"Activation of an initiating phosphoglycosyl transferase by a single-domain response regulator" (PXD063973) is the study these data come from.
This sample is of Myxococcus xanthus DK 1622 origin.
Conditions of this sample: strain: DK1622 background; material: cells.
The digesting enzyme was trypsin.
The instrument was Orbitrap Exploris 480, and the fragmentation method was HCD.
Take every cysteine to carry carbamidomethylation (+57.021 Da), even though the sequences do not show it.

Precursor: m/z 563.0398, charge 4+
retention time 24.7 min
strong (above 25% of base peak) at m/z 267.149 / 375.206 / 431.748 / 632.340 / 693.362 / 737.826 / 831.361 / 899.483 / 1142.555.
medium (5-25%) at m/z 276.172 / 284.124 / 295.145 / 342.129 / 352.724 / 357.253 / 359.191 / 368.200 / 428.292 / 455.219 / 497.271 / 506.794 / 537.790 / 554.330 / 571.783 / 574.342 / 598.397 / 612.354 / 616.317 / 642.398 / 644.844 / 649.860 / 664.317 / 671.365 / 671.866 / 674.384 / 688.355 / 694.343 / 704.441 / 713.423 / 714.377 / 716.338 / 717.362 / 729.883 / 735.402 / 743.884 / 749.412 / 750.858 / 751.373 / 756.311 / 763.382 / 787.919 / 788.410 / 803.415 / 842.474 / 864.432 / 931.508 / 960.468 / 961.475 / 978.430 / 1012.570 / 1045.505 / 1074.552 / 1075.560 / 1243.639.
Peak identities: {"y3 +DPK": 359.19, "y6 +TTL": 674.38, "y7 +E": 803.42, "y8 +K": 931.51, "y11^2+ +DEL": 644.84, "y12^2+ +P": 693.36, "y13^2+ +T": 743.88, "b2 +FK": 276.17, "b6": 632.34, "b7 +M": 763.38, "b8 +T": 864.43, "b9 +P": 961.48, "internal PDE": 342.13}
Candidates:
  FKGLGEMTPDELKETTLDPK 0.90
Mods: none | Molecular formula: C99H161N23O34S | Share of listed intensity explained: 21% | Source protein: DNA topoisomerase (ATP-hydrolyzing) (MXAN_2483, Q1D9H0) | Protein positions: 578-597 | Precursor neutral mass: 2248.130 Da